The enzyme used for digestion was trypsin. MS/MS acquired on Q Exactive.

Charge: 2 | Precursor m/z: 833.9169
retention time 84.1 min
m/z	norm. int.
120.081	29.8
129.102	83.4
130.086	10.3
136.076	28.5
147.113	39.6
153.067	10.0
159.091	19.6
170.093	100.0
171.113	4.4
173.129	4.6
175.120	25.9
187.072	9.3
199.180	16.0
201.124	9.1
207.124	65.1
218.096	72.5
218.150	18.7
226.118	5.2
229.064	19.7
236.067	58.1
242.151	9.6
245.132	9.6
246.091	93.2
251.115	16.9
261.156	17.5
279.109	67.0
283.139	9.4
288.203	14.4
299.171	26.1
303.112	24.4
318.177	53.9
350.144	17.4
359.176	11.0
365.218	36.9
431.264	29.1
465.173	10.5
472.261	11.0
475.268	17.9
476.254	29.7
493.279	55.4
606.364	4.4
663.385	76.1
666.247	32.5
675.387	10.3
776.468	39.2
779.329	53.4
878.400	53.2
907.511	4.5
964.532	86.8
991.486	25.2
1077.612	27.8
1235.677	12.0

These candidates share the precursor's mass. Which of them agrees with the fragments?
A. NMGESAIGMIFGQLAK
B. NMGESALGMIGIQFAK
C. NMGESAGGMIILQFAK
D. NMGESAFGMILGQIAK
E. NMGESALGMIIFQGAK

Which one? B, NMGESALGMIGIQFAK.

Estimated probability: 99%
Fragment matches:
imm F: 120.081
y1-H2O: 129.102
y1-NH3: 130.086
y1: 147.113
int LG: 171.113
int GE: 187.072
y2-NH3: 201.124
a2: 218.096
y2: 218.150
b2-NH3: 229.064
int IQ: 242.151
int MI: 245.132
b2: 246.091
int GIQ: 299.171
b3: 303.112
int GMIG: 359.176
y3: 365.218
y4-H2O: 475.268
y4-NH3: 476.254
y4: 493.279
y5: 606.364
y6: 663.385
y7: 776.468
y8: 907.511
y9: 964.532
y10: 1077.612
y12: 1235.677